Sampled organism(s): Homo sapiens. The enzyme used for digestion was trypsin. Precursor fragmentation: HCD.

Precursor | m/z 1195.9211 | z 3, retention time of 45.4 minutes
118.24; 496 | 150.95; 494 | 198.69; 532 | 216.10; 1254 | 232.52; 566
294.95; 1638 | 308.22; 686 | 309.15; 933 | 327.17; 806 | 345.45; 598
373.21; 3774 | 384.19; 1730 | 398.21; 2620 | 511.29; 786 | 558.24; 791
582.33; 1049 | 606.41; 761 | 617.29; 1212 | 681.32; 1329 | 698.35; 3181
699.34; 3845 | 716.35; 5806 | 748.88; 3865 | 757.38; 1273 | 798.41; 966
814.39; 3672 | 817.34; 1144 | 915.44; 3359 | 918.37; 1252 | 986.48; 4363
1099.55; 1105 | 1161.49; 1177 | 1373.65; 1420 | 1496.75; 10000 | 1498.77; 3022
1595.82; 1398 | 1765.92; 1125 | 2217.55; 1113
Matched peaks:
* 216.10 = b2
* 309.15 = int(PTQ-H2O)
* 327.17 = int(PTQ)
* 373.21 = y3
* 384.19 = b4-H2O
* 398.21 = int(PTQA)
* 511.29 = int(PTQAI)
* 582.33 = int(PTQAIA)
* 617.29 = b6
* 698.35 = b7-H2O
* 699.34 = b7-NH3
* 716.35 = b7
* 748.88 = y15++
* 757.38 = y7
* 798.41 = y16++
* 814.39 = y8
* 915.44 = y9
* 986.48 = y10
* 1099.55 = y11
* 1496.75 = y15
* 1595.82 = y16
* 1765.92 = y18
Top hit: NTSVTNVPNMSQMQTSVGIVPTQAIATGPTADPEK via the M+1 peak, highly likely, 90%
Share of listed intensity explained: 77%
Backbone bonds with an ion: 12 of 34
Taxon: Homo sapiens